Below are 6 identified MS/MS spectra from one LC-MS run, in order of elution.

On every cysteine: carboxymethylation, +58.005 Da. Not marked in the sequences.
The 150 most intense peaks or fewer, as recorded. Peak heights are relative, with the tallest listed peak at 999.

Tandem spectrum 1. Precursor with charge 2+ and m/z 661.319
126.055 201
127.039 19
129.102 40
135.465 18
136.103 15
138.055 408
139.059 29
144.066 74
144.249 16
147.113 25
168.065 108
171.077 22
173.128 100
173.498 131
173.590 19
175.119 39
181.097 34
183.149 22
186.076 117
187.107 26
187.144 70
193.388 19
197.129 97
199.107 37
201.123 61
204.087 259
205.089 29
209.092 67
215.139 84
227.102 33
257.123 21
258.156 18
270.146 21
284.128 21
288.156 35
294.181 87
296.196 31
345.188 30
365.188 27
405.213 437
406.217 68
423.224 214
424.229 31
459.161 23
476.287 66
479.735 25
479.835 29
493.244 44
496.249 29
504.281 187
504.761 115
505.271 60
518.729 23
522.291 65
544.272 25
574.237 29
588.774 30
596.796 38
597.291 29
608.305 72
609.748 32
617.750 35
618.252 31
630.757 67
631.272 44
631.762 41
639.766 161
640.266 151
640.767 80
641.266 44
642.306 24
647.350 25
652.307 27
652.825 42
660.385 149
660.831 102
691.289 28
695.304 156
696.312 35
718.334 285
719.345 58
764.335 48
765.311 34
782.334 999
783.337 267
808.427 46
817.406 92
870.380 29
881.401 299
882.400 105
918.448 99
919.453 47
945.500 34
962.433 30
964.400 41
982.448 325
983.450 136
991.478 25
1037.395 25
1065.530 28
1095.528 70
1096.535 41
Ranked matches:
* EPITVSSDQM(ox)AK, 0.99
Annotated peaks: 129.102 [y1-H2O]; 147.113 [y1]; 199.107 [a2]; 201.123 [y2-NH3]; 209.092 [b2-H2O]; 227.102 [b2]; 270.146 [internal-TVS-H2O]; 288.156 [internal-TVS]; 365.188 [y3]; 423.224 [b4-H2O]; 424.229 [b4-H2O M+1]; 493.244 [y4]; 522.291 [b5-H2O]; 544.272 [y5-CH4SO]; 596.796 [y11 2+]; 652.307 [precursor-H2O 2+]; 695.304 [y6]; 696.312 [y6 M+1]; 718.334 [y7-CH4SO]; 765.311 [y7-NH3]; 782.334 [y7]; 783.337 [y7 M+1]; 817.406 [y8-CH4SO]; 881.401 [y8]; 882.400 [y8 M+1]; 918.448 [y9-CH4SO]; 919.453 [y9-CH4SO M+1]; 982.448 [y9]; 983.450 [y9 M+1]; 1095.528 [y10]; 1096.535 [y10 M+1]

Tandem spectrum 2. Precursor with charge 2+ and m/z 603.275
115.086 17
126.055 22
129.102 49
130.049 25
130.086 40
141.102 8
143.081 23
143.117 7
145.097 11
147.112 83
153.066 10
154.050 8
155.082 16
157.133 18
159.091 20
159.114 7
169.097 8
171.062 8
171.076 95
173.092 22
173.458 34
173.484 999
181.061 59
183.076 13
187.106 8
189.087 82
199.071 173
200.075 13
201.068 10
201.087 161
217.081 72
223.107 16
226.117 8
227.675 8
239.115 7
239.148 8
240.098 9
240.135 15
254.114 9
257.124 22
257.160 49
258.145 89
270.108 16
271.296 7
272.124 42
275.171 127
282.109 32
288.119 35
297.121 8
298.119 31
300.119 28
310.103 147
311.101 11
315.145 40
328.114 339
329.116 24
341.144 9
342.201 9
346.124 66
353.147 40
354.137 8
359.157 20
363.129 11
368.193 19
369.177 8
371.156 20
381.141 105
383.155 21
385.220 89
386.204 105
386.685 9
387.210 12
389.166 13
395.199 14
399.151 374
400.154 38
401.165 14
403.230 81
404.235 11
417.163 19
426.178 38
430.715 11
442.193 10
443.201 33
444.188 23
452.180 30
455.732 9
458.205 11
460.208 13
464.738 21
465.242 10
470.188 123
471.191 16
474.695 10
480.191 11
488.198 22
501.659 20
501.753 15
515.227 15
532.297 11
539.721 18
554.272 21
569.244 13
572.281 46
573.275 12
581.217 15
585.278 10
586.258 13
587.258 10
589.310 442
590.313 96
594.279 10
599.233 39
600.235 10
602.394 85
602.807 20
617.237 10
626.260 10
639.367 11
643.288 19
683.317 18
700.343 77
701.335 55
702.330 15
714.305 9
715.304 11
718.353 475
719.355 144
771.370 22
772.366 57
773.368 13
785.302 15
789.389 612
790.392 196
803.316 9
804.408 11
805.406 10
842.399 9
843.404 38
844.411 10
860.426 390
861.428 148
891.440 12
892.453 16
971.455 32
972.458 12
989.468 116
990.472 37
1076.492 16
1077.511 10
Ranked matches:
* ESEAAEWQQK, 0.99
Annotated peaks: 115.086 [internal-AA-CO]; 129.102 [y1-H2O]; 130.086 [y1-NH3]; 143.081 [internal-AA]; 147.112 [y1]; 159.091 [imm. W]; 173.092 [internal-EA-CO]; 183.076 [internal-EA-H2O]; 189.087 [a2]; 199.071 [b2-H2O]; 200.075 [b2-H2O M+1]; 201.087 [internal-EA]; 217.081 [b2]; 254.114 [internal-EAA-H2O]; 257.124 [internal-QQ]; 257.160 [y2-H2O]; 258.145 [y2-NH3]; 270.108 [internal-SEA-H2O]; 272.124 [internal-EAA]; 275.171 [y2]; 288.119 [internal-SEA]; 315.145 [internal-WQ]; 328.114 [b3-H2O]; 329.116 [b3-H2O M+1]; 346.124 [b3]; 359.157 [internal-SEAA]; 385.220 [y3-H2O]; 386.204 [y3-NH3]; 386.685 [y6-NH3 2+]; 387.210 [y3-NH3 M+1]; 389.166 [a4]; 395.199 [y6 2+]; 399.151 [b4-H2O]; 400.154 [b4-H2O M+1]; 401.165 [internal-EAAE]; 403.230 [y3]; 404.235 [y3 M+1]; 417.163 [b4]; 426.178 [internal-EWQ-H2O]; 430.715 [y7 2+]; 443.201 [internal-WQQ]; 444.188 [internal-EWQ]; 458.205 [internal-AAEW]; 470.188 [b5-H2O]; 471.191 [b5-H2O M+1]; 488.198 [b5]; 515.227 [internal-AEWQ]; 572.281 [y4-NH3]; 589.310 [y4]; 590.313 [y4 M+1]; 599.233 [b6-H2O]; 600.235 [b6-H2O M+1]; 617.237 [b6]; 700.343 [y5-H2O]; 718.353 [y5]; 719.355 [y5 M+1]; 771.370 [y6-H2O]; 772.366 [y6-NH3]; 773.368 [y6-NH3 M+1]; 785.302 [b7-H2O]; 789.389 [y6]; 790.392 [y6 M+1]; 803.316 [b7]; 843.404 [y7-NH3]; 844.411 [y7-NH3 M+1]; 860.426 [y7]; 861.428 [y7 M+1]; 971.455 [y8-H2O]; 972.458 [y8-H2O M+1]; 989.468 [y8]; 990.472 [y8 M+1]; 1076.492 [y9]

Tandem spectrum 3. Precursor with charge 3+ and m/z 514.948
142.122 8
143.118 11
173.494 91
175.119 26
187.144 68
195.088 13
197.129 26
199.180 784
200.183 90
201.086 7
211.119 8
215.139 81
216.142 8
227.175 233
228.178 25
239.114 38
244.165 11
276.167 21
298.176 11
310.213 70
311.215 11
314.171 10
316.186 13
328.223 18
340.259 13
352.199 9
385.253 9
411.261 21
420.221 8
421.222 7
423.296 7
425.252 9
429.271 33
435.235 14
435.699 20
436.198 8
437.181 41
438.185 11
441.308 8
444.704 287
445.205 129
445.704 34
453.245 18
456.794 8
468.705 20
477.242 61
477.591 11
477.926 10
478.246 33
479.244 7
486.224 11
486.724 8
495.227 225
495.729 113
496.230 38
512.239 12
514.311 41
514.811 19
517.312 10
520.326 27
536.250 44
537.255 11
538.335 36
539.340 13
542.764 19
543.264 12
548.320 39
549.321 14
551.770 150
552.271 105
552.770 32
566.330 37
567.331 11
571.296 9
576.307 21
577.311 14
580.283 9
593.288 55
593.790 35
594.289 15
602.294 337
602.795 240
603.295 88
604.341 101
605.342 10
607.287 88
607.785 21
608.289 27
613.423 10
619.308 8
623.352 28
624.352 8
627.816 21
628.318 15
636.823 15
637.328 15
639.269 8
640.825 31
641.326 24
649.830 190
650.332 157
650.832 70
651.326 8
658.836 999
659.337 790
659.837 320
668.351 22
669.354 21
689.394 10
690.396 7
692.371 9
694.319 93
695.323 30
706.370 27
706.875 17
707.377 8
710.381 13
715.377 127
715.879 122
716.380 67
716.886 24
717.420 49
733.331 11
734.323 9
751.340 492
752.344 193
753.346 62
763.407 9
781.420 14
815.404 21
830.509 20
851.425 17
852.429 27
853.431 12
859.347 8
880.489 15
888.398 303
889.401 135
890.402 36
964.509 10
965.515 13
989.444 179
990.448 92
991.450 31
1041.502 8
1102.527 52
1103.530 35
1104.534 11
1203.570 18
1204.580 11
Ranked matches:
* LILTLTHGSAVCTR, 0.99
Annotated peaks: 175.119 [y1]; 187.144 [internal-LT-CO]; 195.088 [internal-HG]; 197.129 [internal-LT-H2O]; 199.180 [a2]; 200.183 [a2 M+1]; 211.119 [internal-TH-CO]; 215.139 [internal-LT]; 216.142 [internal-LT M+1]; 227.175 [b2]; 228.178 [b2 M+1]; 239.114 [internal-TH]; 276.167 [y2]; 298.176 [internal-TLT-H2O]; 310.213 [internal-ILT-H2O]; 311.215 [internal-ILT-H2O M+1]; 316.186 [internal-TLT]; 328.223 [internal-ILT]; 340.259 [b3]; 352.199 [internal-LTH]; 423.296 [b4-H2O]; 429.271 [internal-LTLT]; 435.699 [y8-H2O 2+]; 436.198 [y8-H2O 2+ M+1]; 437.181 [y3]; 438.185 [y3 M+1]; 441.308 [b4]; 444.704 [y8 2+]; 445.205 [y8 2+ M+1]; 445.704 [y8 2+ M+2]; 453.245 [internal-TLTH]; 486.224 [y9-H2O 2+]; 486.724 [y9-H2O 2+ M+1]; 495.227 [y9 2+]; 495.729 [y9 2+ M+1]; 496.230 [y9 2+ M+2]; 536.250 [y4]; 537.255 [y4 M+1]; 542.764 [y10-H2O 2+]; 543.264 [y10-H2O 2+ M+1]; 551.770 [y10 2+]; 552.271 [y10 2+ M+1]; 552.770 [y10 2+ M+2]; 593.288 [y11-H2O 2+]; 593.790 [y11-H2O 2+ M+1]; 594.289 [y11-H2O 2+ M+2]; 602.294 [y11 2+]; 602.795 [y11 2+ M+1]; 603.295 [y11 2+ M+2]; 607.287 [y5]; 608.289 [y5 M+1]; 649.830 [y12-H2O 2+]; 650.332 [y12-H2O 2+ M+1]; 650.832 [y12-H2O 2+ M+2]; 658.836 [y12 2+]; 659.337 [y12 2+ M+1]; 659.837 [y12 2+ M+2]; 694.319 [y6]; 695.323 [y6 M+1]; 706.370 [y13-H2O 2+]; 706.875 [y13-H2O 2+ M+1]; 707.377 [y13-H2O 2+ M+2]; 715.377 [y13 2+]; 715.879 [y13 2+ M+1]; 716.380 [y13 2+ M+2]; 716.886 [y13 2+ M+3]; 733.331 [y7-H2O]; 751.340 [y7]; 752.344 [y7 M+1]; 753.346 [y7 M+2]; 888.398 [y8]; 889.401 [y8 M+1]; 890.402 [y8 M+2]; 989.444 [y9]; 990.448 [y9 M+1]; 991.450 [y9 M+2]; 1102.527 [y10]; 1103.530 [y10 M+1]; 1104.534 [y10 M+2]; 1203.570 [y11]; 1204.580 [y11 M+1]
Probably mixed in: EALISQLTR/2 at m/z 515.80, with 201.086 [b2]; 314.171 [b3]; 517.312 [y4]; 604.341 [y5]; 717.420 [y6]; 830.509 [y7]

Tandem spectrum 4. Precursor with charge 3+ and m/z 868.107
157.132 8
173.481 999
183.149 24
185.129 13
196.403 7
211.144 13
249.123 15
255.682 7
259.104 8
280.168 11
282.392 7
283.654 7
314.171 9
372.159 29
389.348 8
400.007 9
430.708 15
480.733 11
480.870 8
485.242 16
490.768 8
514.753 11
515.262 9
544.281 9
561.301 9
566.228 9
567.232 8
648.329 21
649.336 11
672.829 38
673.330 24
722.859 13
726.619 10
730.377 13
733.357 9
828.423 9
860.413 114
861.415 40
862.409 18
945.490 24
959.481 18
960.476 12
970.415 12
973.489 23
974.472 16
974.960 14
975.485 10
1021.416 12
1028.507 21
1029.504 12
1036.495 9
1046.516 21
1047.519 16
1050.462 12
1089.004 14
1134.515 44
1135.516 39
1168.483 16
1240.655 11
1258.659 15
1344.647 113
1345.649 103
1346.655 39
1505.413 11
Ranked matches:
* LAEPATFSQTIVPICLPDSGLSER, 0.90
Annotated peaks: 157.132 [a2]; 185.129 [b2]; 314.171 [b3]; 372.159 [internal-PIC]; 430.708 [y8 2+]; 485.242 [internal-PICL]; 561.301 [y5]; 648.329 [y6]; 649.336 [y6 M+1]; 672.829 [y12 2+]; 673.330 [y12 2+ M+1]; 730.377 [b7]; 860.413 [y8]; 861.415 [y8 M+1]; 973.489 [y9]; 1028.507 [b10-H2O]; 1029.504 [b10-H2O M+1]; 1046.516 [b10]; 1047.519 [b10 M+1]; 1134.515 [y10]; 1135.516 [y10 M+1]; 1240.655 [b12-H2O]; 1258.659 [b12]; 1344.647 [y12]; 1345.649 [y12 M+1]; 1346.655 [y12 M+2]

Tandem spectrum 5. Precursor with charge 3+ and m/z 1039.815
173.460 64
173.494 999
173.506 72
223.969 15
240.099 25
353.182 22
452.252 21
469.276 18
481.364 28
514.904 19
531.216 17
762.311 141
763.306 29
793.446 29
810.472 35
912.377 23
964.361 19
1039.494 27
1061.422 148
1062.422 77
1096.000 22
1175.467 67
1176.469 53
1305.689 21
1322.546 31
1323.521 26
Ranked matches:
* QQLVELVAEQADLEQTFNPSDPDCVDR, 0.90
Annotated peaks: 240.099 [b2-NH3]; 353.182 [b3-NH3]; 452.252 [b4-NH3]; 469.276 [b4]; 531.216 [y9 2+]; 762.311 [y6]; 793.446 [b7-NH3]; 810.472 [b7]; 964.361 [y8]; 1061.422 [y9]; 1062.422 [y9 M+1]; 1175.467 [y10]; 1176.469 [y10 M+1]; 1322.546 [y11]

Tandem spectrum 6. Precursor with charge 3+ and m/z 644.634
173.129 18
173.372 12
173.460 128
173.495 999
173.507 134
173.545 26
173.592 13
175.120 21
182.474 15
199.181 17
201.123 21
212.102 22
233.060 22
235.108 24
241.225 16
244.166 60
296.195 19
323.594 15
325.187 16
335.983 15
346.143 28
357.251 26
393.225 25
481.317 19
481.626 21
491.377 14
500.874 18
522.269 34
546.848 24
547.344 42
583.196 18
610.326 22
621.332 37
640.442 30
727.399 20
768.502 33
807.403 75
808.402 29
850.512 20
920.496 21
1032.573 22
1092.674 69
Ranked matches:
* ACLISMGYDLGEVEFAR, 0.90
Annotated peaks: 175.120 [y1]; 233.060 [b2]; 346.143 [b3]; 393.225 [y3]; 522.269 [y4]; 621.332 [y5]; 807.403 [y7]; 808.402 [y7 M+1]; 920.496 [y8]

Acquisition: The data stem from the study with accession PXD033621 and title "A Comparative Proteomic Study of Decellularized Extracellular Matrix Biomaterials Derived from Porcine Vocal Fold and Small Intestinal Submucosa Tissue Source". In terms of species, the sample is from Sus scrofa. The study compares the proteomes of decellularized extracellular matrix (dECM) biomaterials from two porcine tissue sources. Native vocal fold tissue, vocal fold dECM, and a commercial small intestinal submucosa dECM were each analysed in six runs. Experimental condition: material: vocal fold; treatment: native (not decellularized). Cleavage enzyme: trypsin. The spectra were recorded on Orbitrap Fusion.